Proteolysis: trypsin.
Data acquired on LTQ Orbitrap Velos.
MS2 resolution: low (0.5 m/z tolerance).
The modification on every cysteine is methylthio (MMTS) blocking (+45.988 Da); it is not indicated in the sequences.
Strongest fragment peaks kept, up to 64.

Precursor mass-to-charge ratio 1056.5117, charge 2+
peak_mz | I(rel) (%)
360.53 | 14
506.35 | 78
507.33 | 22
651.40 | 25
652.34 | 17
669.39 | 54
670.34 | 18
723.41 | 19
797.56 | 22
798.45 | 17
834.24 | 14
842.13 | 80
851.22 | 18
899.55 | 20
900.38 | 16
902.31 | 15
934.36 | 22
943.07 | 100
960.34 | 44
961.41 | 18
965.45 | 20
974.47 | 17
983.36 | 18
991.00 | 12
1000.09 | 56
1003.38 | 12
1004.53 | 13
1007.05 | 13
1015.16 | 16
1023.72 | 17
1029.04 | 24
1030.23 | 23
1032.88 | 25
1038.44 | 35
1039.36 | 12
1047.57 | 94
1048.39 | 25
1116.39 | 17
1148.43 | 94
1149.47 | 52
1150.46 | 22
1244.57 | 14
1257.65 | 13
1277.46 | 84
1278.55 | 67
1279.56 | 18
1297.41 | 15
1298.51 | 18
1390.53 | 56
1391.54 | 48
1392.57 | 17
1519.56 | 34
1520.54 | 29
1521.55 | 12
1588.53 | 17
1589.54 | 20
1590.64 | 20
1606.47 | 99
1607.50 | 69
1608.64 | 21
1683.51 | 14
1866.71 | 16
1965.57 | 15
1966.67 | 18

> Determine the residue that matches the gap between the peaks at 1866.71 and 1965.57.
Gap of 98.86 observed, consistent with residue mass 99.07 for valine (V).

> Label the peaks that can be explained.
y4+ at 506.35 | y5+ +Y at 669.39 | y7+ +YK at 960.34 | y9+ +TS at 1148.43 | y10+ +E at 1277.46 | y11+ +L at 1390.53 | y12+ +E at 1519.56 | y13++ +Y at 842.13 | y14++ +D at 899.55 | y15++ +S at 943.07 | y16++ +N at 1000.09 | b13+ at 1606.47 | b15+ +PY at 1866.71 | b16+ +V at 1965.57 | b16++ at 983.36 | y16-H2O++ at 991.00 | b11-H2O+ at 1297.41 | b11-NH3+ at 1298.51 | b13-H2O+ at 1588.53 | b13-NH3+ at 1589.54 | y4+ 13C at 507.33 | y5+ 13C at 670.34 | y7+ 13C at 961.41 | y9+ 13C at 1149.47 | y10+ 13C at 1278.55 | y11+ 13C at 1391.54 | y12+ 13C at 1520.54 | b13-NH3+ 13C at 1590.64 | b13+ 13C at 1607.50 | b16+ 13C at 1966.67

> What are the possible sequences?
INSDYELETSYKYPYVK
Probability correct: 0.99
Close rivals: none found